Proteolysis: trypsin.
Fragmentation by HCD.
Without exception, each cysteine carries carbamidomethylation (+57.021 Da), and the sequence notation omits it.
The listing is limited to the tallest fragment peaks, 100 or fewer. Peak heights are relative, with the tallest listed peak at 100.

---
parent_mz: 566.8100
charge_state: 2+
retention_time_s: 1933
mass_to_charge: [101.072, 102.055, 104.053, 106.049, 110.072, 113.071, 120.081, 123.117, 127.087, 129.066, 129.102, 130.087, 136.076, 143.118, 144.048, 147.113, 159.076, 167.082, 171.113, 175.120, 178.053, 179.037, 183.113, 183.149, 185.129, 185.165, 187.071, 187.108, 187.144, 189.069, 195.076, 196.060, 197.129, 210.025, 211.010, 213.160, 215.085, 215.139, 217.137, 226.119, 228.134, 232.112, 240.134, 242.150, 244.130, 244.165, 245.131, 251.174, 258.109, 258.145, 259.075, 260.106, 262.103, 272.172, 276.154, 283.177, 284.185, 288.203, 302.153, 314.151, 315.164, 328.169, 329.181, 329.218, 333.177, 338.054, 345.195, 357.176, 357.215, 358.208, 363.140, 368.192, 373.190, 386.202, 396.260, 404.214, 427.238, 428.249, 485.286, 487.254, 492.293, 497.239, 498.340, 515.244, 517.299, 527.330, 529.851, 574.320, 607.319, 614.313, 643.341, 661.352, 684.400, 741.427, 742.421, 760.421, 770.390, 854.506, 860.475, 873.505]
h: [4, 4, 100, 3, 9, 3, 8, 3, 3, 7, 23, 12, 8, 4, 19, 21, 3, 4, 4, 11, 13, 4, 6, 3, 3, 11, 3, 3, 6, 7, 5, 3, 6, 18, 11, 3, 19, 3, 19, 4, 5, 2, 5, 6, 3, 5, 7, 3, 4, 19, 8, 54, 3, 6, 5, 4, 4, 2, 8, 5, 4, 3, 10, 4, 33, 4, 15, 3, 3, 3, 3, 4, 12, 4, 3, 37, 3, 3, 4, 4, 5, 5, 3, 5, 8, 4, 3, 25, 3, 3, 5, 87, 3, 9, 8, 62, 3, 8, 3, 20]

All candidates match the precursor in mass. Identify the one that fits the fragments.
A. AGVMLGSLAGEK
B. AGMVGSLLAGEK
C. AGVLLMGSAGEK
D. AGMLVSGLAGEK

D - AGMLVSGLAGEK. Matching the b and y ions to the spectrum gives 8 for A, 8 for B, 6 for C and 12 for D.

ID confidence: good
Identified fragments: y1 (147.113), y2 (276.154), y3 (333.177), y4 (404.214), y5 (517.299), y6 (574.320), y7 (661.352), y8 (760.421), y9 (873.505), b2 (129.066), b3 (260.106), b4 (373.190), y1-H2O (129.102), y1-NH3 (130.087), y2-H2O (258.145), y3-H2O (315.164), y4-H2O (386.202), y7-H2O (643.341), y9-H2O++ (428.249), a2 (101.072), a3 (232.112), a4 (345.195), internal GL-CO (143.118), internal GE-CO (159.076), internal GL (171.113), internal LA (185.129), internal LV-CO (185.165), internal GE (187.071), internal VS (187.108), internal GM (189.069), internal LV (213.160), internal ML-CO (217.137), internal VSG-H2O (226.119), internal GLA (242.150), internal VSG (244.130), internal ML (245.131), internal AGE (258.109), internal GML (302.153), internal SGLA (329.181), internal LVSG (357.215), immonium E (102.055), immonium M (104.053)